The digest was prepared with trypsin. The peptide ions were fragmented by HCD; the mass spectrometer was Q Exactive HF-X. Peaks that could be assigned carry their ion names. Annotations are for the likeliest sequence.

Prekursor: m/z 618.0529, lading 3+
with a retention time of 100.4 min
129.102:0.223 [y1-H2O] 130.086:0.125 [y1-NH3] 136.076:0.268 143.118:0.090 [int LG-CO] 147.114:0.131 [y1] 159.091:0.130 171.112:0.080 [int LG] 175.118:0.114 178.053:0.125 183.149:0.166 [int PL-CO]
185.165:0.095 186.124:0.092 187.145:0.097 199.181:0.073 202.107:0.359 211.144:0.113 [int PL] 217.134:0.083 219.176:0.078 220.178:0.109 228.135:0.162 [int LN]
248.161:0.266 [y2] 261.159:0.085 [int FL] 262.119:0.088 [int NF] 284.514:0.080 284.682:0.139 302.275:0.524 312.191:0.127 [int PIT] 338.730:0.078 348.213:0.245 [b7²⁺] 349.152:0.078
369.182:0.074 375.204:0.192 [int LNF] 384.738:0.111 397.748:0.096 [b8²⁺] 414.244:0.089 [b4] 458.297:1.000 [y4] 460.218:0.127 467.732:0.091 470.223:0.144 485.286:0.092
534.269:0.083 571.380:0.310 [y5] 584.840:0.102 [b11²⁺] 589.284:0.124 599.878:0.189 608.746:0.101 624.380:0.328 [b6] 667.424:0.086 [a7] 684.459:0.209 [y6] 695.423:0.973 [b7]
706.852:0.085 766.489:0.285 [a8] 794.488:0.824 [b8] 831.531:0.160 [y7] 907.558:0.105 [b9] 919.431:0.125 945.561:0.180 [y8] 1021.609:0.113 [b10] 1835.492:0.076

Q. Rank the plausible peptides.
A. RLGSPLAVLNFLLPITK
P(correct): 0.99
Could also be: none close

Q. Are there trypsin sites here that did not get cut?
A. 1, on the C-terminal side of R1.

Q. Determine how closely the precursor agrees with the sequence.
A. Using the theoretical m/z of 618.0521, one obtains an error of +1.2 ppm.

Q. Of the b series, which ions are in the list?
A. b4, b6, b7, b8, b9, b10 and b11.

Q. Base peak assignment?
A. m/z 458.297 corresponds to y4, i.e. the last 4 residues (PITK), charge 1+.